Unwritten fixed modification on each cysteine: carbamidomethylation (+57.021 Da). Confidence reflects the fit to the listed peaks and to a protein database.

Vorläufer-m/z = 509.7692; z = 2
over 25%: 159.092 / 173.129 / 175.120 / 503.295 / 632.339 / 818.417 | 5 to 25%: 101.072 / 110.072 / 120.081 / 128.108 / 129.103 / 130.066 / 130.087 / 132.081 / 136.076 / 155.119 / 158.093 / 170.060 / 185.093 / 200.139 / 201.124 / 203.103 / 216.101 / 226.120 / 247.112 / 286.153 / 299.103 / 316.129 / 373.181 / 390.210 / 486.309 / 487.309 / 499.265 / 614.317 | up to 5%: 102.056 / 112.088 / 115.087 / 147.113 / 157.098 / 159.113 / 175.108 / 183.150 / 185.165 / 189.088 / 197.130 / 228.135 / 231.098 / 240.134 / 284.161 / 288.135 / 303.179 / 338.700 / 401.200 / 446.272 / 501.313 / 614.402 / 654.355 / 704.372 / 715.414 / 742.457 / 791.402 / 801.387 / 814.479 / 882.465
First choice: TVWEISQR
Reliability: 0.99
Other contenders: none in contention
Modifications: none
Molecular formula: C45H71N13O14
Monoisotopic mass: 1017.5243 Da
Error: -0.5 ppm
Explained intensity: 58%
Bonds covered: 6 of 7
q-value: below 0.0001
Protein's organism: Neurospora crassa
Neutral mass: 1017.524 Da
Assignments: 101.072 [imm. Q]; 102.056 [imm. E]; 112.088 [imm. R-17]; 158.093 [y1-17]; 159.092 [imm. W]; 173.129 [a2]; 175.120 [y1]; 201.124 [b2]; 286.153 [y2-17]; 288.135 [WE-28 internal]; 303.179 [y2]; 316.129 [WE internal]; 373.181 [y3-17]; 390.210 [y3]; 401.200 [y6-17(2+)]; 503.295 [y4]; 632.339 [y5]; 801.387 [y6-17]; 818.417 [y6]

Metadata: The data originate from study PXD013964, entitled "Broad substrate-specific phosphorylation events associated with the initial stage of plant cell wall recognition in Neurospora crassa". Species: Neurospora crassa. Sample details: strain: FGSC 2489; genotype: wild type; medium: Vogel's salts, pre-grown on 2% sucrose; treatment: D-xylose; dose: 2 mM; time: 2 minute. Proteolysis was carried out with trypsin. Measurements were performed with Q Exactive as the instrument.